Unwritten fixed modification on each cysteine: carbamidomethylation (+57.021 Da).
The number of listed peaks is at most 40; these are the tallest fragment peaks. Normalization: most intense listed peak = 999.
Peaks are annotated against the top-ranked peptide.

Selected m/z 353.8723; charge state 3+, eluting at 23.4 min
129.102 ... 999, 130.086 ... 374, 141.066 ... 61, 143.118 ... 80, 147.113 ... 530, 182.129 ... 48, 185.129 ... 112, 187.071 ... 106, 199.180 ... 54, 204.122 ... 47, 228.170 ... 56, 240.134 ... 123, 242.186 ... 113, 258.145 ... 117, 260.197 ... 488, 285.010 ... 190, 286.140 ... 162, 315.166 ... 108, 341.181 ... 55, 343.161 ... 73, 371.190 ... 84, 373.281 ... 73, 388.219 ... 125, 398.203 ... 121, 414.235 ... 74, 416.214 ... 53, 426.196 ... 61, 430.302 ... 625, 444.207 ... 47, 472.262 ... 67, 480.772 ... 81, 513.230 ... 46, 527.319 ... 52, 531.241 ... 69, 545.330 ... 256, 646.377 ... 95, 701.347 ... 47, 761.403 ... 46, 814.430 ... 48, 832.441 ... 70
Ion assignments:
129.10 → y(1)-H2O+
130.09 → y(1)-NH3+
147.11 → y(1)+
187.07 → int. AD
228.17 → b(2)+
242.19 → y(2)-H2O+
258.15 → b(5)++
260.20 → y(2)+
286.14 → int. N[+0.9840]GI
315.17 → int. KAD
373.28 → y(3)+
414.24 → b(4)+
416.21 → int. KADT
430.30 → y(4)+
472.26 → y(9)-NH3++
480.77 → y(9)++
545.33 → y(5)+
646.38 → y(6)+
761.40 → y(7)+
814.43 → y(8)-H2O+
832.44 → y(8)+
Best candidate: VKADTN[+0.9840]GIIK
Match probability: 99%
Close rivals: none
Precursor error: -2.0 ppm; Measured neutral mass: 1058.595 Da; Order not shown by the fragments: none

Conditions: organism=Homo sapiens. The protease used was trypsin. MS2 fragmentation method: HCD.